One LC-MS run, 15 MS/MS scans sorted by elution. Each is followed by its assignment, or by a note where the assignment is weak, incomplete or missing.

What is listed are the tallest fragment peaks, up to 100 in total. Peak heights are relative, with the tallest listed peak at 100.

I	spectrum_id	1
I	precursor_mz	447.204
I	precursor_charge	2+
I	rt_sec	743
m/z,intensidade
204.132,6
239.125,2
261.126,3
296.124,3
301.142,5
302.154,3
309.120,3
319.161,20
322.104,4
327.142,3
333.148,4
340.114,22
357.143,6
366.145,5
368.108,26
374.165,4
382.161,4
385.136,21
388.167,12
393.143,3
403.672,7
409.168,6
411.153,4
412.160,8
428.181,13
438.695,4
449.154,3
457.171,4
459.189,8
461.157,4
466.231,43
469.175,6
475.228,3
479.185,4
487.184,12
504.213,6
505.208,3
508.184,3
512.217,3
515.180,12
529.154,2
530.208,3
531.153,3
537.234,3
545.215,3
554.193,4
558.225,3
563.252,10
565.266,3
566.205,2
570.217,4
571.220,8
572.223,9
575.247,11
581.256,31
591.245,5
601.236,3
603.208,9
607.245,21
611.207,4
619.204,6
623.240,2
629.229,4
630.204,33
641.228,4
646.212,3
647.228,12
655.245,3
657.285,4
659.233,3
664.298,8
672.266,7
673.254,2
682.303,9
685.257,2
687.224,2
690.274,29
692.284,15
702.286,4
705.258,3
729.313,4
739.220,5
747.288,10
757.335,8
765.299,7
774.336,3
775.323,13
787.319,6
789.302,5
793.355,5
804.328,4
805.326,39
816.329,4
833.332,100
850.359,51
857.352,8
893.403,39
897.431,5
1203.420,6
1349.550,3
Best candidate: AT[Dehydrated]ASDFDGK, probability 50% / ATAS[Dehydrated]DFDGK, probability 35%
These differ only in where the modification sits.
Protein match: TonB-linked outer membrane protein, SusC/RagA family (SAMN05444388_101374, A0A1M5GE35)
Species: Flavobacterium johnsoniae
Fragment annotation for the first candidate: 204.13 y(2) | 319.16 y(3) | 466.23 y(4) | 581.26 y(5) | 428.18 b(5) | 575.25 b(6) | 690.27 b(7) | 747.29 b(8) | 563.25 y(5)-18 | 805.33 y(8)-17 | 672.27 b(7)-18 | 438.70 parent-17^2 | 893.40 parent | 357.14 int. T[Dehydrated]ASD

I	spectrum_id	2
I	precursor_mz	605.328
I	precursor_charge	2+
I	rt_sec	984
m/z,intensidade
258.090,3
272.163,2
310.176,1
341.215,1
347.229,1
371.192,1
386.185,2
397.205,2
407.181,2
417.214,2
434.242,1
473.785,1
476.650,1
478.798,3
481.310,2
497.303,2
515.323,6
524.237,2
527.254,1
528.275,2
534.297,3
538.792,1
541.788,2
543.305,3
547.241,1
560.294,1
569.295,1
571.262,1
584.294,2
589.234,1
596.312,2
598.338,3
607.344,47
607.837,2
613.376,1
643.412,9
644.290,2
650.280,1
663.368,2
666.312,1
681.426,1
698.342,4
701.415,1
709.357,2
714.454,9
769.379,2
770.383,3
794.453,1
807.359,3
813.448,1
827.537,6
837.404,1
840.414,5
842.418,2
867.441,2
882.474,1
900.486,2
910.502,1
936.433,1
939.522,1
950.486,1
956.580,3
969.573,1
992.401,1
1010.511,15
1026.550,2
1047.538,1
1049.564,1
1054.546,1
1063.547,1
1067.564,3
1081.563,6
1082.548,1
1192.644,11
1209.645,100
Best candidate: KAGLAATAESYK, probability 90%
Fragment annotation: 310.18 y(2) | 397.21 y(3) | 698.34 y(6) | 769.38 y(7) | 840.41 y(8) | 1010.51 y(10) | 1081.56 y(11) | 613.38 b(7) | 813.45 b(9) | 900.49 b(10) | 1063.55 b(11) | 882.47 b(10)-18 | 596.31 parent-18^2

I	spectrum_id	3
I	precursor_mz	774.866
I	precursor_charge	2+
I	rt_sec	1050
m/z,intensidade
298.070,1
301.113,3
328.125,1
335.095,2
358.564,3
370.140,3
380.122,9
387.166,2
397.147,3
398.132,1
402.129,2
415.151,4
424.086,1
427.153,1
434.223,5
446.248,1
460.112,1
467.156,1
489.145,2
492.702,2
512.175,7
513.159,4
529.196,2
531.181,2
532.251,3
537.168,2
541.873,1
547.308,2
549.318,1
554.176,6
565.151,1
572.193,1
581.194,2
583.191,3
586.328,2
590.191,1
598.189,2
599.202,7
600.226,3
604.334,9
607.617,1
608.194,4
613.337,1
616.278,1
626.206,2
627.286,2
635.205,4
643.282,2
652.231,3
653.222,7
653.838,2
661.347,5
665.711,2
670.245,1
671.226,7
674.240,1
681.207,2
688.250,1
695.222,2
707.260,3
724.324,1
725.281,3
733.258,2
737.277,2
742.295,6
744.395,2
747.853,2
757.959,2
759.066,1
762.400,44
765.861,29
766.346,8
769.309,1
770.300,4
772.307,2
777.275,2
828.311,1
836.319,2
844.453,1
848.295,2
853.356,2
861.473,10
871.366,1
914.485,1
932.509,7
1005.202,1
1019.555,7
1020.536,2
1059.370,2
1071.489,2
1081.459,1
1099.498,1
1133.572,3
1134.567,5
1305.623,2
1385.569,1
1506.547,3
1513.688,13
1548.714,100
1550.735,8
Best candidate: QDGNN[Deamidated]SAVTGGIGTEK, probability 90%
Protein match: DUF3570 domain-containing protein (SAMN05444388_12510, A0A1M5W928)
Species: Flavobacterium johnsoniae
Fragment annotation: 434.22 y(4) | 547.31 y(5) | 604.33 y(6) | 661.35 y(7) | 762.40 y(8) | 861.47 y(9) | 932.51 y(10) | 1019.56 y(11) | 1134.57 y(12) | 1305.62 y(14) | 301.11 b(3) | 415.15 b(4) | 688.25 b(7) | 586.33 y(6)-18 | 744.40 y(8)-18 | 844.45 y(9)-17 | 914.49 y(10)-18 | 397.15 b(4)-18 | 398.13 b(4)-17 | 512.18 b(5)-18 | 513.16 b(5)-17 | 599.20 b(6)-18 | 670.25 b(7)-18 | 671.23 b(7)-17 | 769.31 b(8)-18 | 770.30 b(8)-17 | 1385.57 b(15)-17 | 765.86 parent-18^2 | 766.35 parent-17^2 | 1548.71 parent

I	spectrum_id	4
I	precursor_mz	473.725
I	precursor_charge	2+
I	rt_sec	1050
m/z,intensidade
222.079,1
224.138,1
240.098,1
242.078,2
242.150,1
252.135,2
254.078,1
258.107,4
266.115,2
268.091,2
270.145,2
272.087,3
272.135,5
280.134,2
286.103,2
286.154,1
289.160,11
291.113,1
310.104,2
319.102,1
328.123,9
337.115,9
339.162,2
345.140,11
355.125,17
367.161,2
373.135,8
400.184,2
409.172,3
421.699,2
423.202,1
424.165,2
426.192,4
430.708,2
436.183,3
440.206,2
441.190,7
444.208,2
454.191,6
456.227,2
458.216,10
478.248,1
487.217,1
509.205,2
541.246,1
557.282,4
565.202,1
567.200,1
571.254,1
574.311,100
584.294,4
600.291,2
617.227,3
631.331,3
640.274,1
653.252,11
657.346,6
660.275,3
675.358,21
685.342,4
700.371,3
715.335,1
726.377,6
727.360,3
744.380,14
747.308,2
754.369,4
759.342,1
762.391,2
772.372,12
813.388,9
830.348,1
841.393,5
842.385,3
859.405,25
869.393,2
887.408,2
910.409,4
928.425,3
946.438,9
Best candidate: SDS[Dehydrated]TVWNR, probability 80% / SD[Dehydrated]STVWNR, probability 5%
These differ only in where the modification sits.
Fragment annotation for the first candidate: 289.16 y(2) | 574.31 y(4) | 675.36 y(5) | 744.38 y(6) | 859.41 y(7) | 272.09 b(3) | 373.14 b(4) | 272.14 y(2)-17 | 458.22 y(3)-17 | 557.28 y(4)-17 | 657.35 y(5)-18 | 726.38 y(6)-18 | 727.36 y(6)-17 | 841.39 y(7)-18 | 842.39 y(7)-17 | 254.08 b(3)-18 | 355.13 b(4)-18 | 454.19 b(5)-18 | 640.27 b(6)-18 | 345.14 a(4) | 946.44 parent | 252.14 int. S[Dehydrated]TV-18 | 268.09 int. DS[Dehydrated]T-18 | 270.15 int. S[Dehydrated]TV | 286.10 int. DS[Dehydrated]T | 286.15 int. VW | 456.23 int. S[Dehydrated]TVW

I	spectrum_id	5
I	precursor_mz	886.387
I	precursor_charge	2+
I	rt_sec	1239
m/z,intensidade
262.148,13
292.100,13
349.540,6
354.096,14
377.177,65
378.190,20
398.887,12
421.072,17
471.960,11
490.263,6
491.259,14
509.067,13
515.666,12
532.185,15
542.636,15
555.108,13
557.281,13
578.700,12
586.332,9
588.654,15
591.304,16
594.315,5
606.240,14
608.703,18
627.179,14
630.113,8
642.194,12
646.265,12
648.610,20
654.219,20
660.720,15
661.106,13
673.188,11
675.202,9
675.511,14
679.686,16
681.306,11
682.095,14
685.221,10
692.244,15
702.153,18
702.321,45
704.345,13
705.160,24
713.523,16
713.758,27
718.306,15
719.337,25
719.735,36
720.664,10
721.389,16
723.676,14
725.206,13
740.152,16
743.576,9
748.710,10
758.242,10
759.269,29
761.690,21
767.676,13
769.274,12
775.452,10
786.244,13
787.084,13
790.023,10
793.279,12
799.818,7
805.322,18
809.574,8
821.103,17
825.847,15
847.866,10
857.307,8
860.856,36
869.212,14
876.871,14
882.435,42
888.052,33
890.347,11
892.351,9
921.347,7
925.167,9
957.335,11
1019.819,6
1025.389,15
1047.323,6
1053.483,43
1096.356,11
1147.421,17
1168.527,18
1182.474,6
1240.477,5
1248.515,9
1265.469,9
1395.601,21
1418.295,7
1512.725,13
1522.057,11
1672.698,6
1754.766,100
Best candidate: NFNNNDGNYQTIDSR, probability 99%
Protein match: TonB-linked outer membrane protein, SusC/RagA family (SAMN05444388_10228, A0A1M5IBV6)
Species: Flavobacterium johnsoniae
Fragment annotation: 262.15 y(2) | 377.18 y(3) | 490.26 y(4) | 591.30 y(5) | 882.44 y(7) | 1053.48 y(9) | 1168.53 y(10) | 890.35 b(8) | 1395.60 b(12) | 759.27 b(7)-17 | 1265.47 b(11)-17

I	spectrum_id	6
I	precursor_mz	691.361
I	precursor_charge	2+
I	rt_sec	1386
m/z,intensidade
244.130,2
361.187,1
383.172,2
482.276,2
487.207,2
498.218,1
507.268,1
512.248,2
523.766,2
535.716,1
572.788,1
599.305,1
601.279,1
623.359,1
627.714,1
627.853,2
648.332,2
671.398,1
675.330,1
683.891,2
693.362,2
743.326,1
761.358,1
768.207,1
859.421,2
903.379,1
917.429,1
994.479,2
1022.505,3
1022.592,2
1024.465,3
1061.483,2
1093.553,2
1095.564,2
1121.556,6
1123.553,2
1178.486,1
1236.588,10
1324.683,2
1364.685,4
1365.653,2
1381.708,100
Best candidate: PIRDYDVYVNK, probability 55%
Fragment annotation: 482.28 b(4) | 859.42 b(7) | 1022.51 b(8) | 1121.56 b(9) | 244.13 y(2)-17 | 743.33 b(6)-17 | 1381.71 parent

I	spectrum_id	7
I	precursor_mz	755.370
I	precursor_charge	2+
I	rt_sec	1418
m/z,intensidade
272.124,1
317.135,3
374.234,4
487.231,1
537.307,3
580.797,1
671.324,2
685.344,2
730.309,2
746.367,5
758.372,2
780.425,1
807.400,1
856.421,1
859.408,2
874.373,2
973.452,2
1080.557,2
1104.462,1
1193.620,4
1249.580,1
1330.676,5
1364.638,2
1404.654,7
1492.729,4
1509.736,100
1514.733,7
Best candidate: YH[Oxidation]LGQDGSVYLNK, probability 60%
Fragment annotation: 374.23 y(3) | 537.31 y(4) | 780.43 y(7) | 1193.62 y(11) | 487.23 b(4) | 730.31 b(6) | 874.37 b(8) | 973.45 b(9) | 1249.58 b(11) | 746.37 parent-18^2 | 1509.74 parent

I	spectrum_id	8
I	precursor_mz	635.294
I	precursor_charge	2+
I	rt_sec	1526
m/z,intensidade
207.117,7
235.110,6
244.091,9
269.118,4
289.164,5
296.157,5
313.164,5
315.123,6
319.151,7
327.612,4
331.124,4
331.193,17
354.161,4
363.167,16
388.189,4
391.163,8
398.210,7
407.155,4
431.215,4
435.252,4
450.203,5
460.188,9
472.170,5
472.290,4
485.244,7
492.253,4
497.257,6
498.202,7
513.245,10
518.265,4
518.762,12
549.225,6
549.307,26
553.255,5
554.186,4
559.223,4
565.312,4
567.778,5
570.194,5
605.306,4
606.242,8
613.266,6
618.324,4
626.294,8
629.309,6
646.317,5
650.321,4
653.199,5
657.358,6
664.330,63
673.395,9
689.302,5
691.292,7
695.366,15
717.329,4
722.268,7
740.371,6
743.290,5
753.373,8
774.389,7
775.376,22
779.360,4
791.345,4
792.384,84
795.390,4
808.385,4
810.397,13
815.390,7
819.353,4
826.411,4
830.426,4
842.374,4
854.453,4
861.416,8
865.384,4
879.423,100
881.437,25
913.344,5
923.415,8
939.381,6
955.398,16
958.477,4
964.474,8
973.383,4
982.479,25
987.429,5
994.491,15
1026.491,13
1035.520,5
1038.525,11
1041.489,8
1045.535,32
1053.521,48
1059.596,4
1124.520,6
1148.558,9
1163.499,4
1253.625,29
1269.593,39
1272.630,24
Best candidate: AGDFSQN[Deamidated]AFSPK, probability 98%
Protein match: Iron complex outermembrane recepter protein (SAMN05444388_11291, A0A1M5TY00)
Species: Flavobacterium johnsoniae
Fragment annotation: 331.19 y(3) | 549.31 y(5) | 664.33 y(6) | 792.38 y(7) | 879.42 y(8) | 1026.49 y(9) | 244.09 b(3) | 391.16 b(4) | 606.24 b(6) | 939.38 b(9) | 646.32 y(6)-18 | 774.39 y(7)-18 | 775.38 y(7)-17 | 388.19 y(7)-17^2 | 861.42 y(8)-18 | 431.22 y(8)-18^2 | 460.19 b(5)-18 | 363.17 a(4) | 626.29 parent-18^2 | 331.12 int. SQN[Deamidated] | 407.16 int. GDFS

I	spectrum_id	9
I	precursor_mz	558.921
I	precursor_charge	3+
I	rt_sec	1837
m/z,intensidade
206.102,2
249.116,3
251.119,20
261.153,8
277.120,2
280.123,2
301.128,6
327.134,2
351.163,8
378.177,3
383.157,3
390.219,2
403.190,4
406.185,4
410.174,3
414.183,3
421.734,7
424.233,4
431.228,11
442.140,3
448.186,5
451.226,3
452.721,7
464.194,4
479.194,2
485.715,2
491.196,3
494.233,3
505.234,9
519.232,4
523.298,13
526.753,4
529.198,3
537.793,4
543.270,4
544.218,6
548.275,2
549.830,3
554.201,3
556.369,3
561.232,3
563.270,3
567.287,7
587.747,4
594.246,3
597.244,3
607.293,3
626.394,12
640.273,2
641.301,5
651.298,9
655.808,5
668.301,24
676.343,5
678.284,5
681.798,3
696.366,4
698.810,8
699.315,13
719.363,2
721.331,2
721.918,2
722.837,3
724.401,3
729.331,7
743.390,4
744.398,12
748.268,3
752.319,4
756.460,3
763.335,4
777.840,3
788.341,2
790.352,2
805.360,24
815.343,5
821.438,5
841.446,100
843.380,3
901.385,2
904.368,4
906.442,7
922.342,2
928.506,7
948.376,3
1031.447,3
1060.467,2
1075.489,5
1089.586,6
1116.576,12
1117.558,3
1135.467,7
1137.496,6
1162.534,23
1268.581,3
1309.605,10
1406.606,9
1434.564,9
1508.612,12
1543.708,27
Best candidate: MFSFSGNVHYQDSR, probability 99%
Protein match: Outer membrane receptor for ferrienterochelin and colicins (SAMN05444388_108106, A0A1M5RDD6)
Species: Flavobacterium johnsoniae
Fragment annotation: 505.23 y(4) | 668.30 y(5) | 805.36 y(6) | 403.19 y(6)^2 | 452.72 y(7)^2 | 1075.49 y(9) | 1162.53 y(10) | 1309.61 y(11) | 698.81 y(12)^2 | 1543.71 y(13) | 788.34 y(6)-17 | 763.34 y(13)-18^2 | 251.12 a(2) | 544.22 int. HYQD

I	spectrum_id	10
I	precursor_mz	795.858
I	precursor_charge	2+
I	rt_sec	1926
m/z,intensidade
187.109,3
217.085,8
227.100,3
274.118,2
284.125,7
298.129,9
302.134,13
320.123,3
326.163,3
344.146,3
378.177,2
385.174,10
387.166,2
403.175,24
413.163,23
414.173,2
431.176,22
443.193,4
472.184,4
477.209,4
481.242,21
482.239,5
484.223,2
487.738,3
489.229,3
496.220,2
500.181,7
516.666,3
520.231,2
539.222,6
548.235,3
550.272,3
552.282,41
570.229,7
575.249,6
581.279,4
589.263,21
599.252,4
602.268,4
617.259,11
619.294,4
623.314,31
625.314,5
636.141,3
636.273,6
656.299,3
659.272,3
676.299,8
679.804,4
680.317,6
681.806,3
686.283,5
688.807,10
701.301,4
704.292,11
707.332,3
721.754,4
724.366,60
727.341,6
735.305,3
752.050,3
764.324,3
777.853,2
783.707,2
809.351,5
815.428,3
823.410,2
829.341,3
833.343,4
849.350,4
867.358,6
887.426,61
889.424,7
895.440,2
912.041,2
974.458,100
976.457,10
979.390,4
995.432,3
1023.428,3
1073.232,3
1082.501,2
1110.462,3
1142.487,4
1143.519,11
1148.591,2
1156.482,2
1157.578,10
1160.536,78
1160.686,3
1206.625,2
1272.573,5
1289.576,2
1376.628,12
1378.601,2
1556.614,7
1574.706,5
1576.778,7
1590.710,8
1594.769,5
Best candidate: DVSEWSYTAAGNYK, probability 99%
Fragment annotation: 481.24 y(4) | 552.28 y(5) | 623.31 y(6) | 724.37 y(7) | 887.43 y(8) | 974.46 y(9) | 487.74 y(9)^2 | 1160.54 y(10) | 1289.58 y(11) | 1376.63 y(12) | 688.81 y(12)^2 | 302.13 b(3) | 431.18 b(4) | 617.26 b(5) | 704.29 b(6) | 867.36 b(7) | 1110.46 b(10) | 707.33 y(7)-17 | 1143.52 y(10)-17 | 1272.57 y(11)-17 | 679.80 y(12)-18^2 | 284.13 b(3)-18 | 413.16 b(4)-18 | 599.25 b(5)-18 | 686.28 b(6)-18 | 849.35 b(7)-18 | 187.11 a(2) | 589.26 a(5) | 1590.71 parent | 274.12 int. WS

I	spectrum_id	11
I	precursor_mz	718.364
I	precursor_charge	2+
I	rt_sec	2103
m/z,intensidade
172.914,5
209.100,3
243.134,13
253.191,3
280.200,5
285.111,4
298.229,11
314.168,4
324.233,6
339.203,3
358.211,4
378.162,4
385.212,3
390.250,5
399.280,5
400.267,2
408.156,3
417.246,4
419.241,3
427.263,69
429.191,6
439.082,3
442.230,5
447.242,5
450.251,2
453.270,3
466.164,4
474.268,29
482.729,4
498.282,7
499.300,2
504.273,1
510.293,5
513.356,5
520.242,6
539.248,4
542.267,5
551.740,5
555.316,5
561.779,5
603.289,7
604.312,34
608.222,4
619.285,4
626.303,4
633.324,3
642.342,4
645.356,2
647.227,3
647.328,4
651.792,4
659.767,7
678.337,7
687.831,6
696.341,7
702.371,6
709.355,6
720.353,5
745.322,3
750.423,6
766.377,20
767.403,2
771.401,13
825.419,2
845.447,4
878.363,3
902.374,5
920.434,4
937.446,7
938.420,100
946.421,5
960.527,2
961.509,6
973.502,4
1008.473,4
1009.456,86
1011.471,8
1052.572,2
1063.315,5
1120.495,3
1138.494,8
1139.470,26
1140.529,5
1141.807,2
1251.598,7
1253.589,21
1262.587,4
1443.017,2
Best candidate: ALLEAGDYEGLQ[Deamidated]R, probability 98%
Protein match: Small ribosomal subunit protein uS14 (rpsN, A5FN08)
Species: Flavobacterium johnsoniae
Fragment annotation: 417.25 y(3) | 474.27 y(4) | 766.38 y(6) | 938.42 y(8) | 1009.46 y(9) | 1138.49 y(10) | 1251.60 y(11) | 626.30 y(11)^2 | 427.26 b(4) | 555.32 b(6) | 1120.50 y(10)-18 | 280.20 b(3)-18 | 709.36 parent-18^2 | 243.13 int. LE

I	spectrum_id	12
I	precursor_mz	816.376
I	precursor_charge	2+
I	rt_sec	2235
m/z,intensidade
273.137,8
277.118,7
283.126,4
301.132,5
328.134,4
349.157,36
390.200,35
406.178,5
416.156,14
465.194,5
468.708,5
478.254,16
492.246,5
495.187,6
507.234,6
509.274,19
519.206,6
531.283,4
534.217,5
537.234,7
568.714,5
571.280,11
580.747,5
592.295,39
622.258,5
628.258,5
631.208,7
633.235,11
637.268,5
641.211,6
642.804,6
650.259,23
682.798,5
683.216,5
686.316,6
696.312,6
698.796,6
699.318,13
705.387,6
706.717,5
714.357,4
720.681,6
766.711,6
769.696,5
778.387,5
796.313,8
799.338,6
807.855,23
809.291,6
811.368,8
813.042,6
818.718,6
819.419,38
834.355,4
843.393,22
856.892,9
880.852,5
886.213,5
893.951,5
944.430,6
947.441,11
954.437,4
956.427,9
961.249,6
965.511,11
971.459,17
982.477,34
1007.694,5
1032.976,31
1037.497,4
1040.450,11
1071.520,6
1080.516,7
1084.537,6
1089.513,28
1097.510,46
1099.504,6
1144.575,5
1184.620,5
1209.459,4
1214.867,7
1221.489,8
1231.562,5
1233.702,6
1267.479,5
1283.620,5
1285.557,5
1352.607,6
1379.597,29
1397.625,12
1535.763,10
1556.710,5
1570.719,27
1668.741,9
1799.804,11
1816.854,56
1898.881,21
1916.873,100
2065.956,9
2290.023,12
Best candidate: SFNWDYNINETTK, probability 99%
Protein match: TonB-dependent Receptor Plug Domain (SAMN05444388_10978, A0A1M5S0F2)
Species: Flavobacterium johnsoniae
Fragment annotation: 478.25 y(4) | 592.30 y(5) | 705.39 y(6) | 819.42 y(7) | 982.48 y(8) | 1097.51 y(9) | 1397.63 y(11) | 699.32 y(11)^2 | 349.16 b(3) | 650.26 b(5) | 1040.45 b(8) | 1379.60 y(11)-18 | 633.24 b(5)-17 | 807.86 parent-17^2 | 416.16 int. NWD

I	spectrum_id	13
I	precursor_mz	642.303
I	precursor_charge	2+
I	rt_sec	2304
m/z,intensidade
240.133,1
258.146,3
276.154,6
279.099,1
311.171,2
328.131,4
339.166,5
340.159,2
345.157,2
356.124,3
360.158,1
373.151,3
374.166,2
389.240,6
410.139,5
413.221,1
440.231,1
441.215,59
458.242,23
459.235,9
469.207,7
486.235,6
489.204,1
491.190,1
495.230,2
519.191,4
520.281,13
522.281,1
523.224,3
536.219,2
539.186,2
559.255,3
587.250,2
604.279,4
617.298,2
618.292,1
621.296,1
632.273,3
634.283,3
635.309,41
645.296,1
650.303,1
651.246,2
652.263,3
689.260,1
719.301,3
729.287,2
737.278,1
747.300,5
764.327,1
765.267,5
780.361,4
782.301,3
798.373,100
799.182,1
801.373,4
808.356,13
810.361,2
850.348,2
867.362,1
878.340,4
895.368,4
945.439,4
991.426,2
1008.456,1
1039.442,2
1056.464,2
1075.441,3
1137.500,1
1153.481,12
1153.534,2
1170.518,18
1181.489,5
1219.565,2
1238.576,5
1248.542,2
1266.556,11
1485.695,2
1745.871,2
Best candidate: ID[Dehydrated]QFYDMIEK, probability 90%
Fragment annotation: 276.15 y(2) | 389.24 y(3) | 520.28 y(4) | 635.31 y(5) | 798.37 y(6) | 945.44 y(7) | 1170.52 y(9) | 339.17 b(3) | 486.24 b(4) | 764.33 b(6) | 895.37 b(7) | 1008.46 b(8) | 1137.50 b(9) | 258.15 y(2)-18 | 617.30 y(5)-18 | 780.36 y(6)-18 | 1056.46 y(8)-17 | 1153.48 y(9)-17 | 469.21 b(4)-17 | 632.27 b(5)-17 | 747.30 b(6)-17 | 878.34 b(7)-17 | 991.43 b(8)-17 | 311.17 a(3) | 458.24 a(4) | 279.10 int. YD | 360.16 int. DMI | 373.15 int. D[Dehydrated]QF | 410.14 int. YDM | 489.20 int. DMIE | 523.22 int. YDMI | 536.22 int. D[Dehydrated]QFY

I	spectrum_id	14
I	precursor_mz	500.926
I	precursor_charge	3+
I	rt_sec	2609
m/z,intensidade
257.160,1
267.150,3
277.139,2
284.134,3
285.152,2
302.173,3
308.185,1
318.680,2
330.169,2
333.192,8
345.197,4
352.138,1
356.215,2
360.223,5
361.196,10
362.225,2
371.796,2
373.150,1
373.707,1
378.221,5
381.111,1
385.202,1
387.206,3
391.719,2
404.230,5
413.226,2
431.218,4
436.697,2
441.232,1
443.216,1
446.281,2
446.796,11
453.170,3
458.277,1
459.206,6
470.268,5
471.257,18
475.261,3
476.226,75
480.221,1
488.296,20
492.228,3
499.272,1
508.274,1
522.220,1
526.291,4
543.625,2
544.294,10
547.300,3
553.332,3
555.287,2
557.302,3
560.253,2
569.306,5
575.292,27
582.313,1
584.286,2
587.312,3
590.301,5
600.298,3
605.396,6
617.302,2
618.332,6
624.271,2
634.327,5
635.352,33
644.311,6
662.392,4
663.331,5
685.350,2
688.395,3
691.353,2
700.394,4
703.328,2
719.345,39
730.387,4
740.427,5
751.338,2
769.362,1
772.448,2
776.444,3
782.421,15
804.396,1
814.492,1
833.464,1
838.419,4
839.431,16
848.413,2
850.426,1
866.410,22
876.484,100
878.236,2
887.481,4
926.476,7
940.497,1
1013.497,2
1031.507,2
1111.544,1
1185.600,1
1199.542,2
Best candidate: RGFDVSGFFQGVGK, probability 99%
Protein match: TonB-linked outer membrane protein, SusC/RagA family (SAMN05444388_102376, A0A1M5J463)
Species: Flavobacterium johnsoniae
Fragment annotation: 360.22 y(4) | 635.35 y(6) | 782.42 y(7) | 391.72 y(7)^2 | 839.43 y(8) | 926.48 y(9) | 644.31 y(12)^2 | 361.20 b(3) | 476.23 b(4) | 575.29 b(5) | 719.35 b(7) | 866.41 b(8) | 1013.50 b(9) | 471.26 y(5)-17 | 618.33 y(6)-17 | 459.21 b(4)-17 | 848.41 b(8)-18 | 547.30 a(5) | 691.35 a(7) | 838.42 a(8) | 480.22 int. GFFQ

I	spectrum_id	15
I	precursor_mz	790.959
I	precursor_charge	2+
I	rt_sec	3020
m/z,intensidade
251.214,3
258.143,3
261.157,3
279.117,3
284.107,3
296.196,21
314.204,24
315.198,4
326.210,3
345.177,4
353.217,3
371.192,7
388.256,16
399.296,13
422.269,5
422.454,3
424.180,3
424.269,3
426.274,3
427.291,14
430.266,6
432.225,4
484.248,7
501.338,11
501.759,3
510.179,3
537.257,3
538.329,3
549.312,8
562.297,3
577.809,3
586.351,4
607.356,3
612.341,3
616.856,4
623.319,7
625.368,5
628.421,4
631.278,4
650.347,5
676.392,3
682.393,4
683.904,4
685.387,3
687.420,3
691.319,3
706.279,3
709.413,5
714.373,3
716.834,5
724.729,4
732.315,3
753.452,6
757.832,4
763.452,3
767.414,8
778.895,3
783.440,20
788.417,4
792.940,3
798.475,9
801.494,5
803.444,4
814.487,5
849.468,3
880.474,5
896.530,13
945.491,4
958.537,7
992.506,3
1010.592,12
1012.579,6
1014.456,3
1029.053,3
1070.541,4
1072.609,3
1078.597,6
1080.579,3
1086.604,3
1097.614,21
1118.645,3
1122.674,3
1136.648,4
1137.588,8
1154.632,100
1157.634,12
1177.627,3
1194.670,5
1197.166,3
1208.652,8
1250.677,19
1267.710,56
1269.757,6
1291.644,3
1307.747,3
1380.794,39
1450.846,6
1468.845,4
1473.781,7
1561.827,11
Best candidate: unassigned

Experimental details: The sample derives from Flavobacterium johnsoniae. Enzymatic digestion was performed using trypsin. The measurements were made on timsTOF Pro.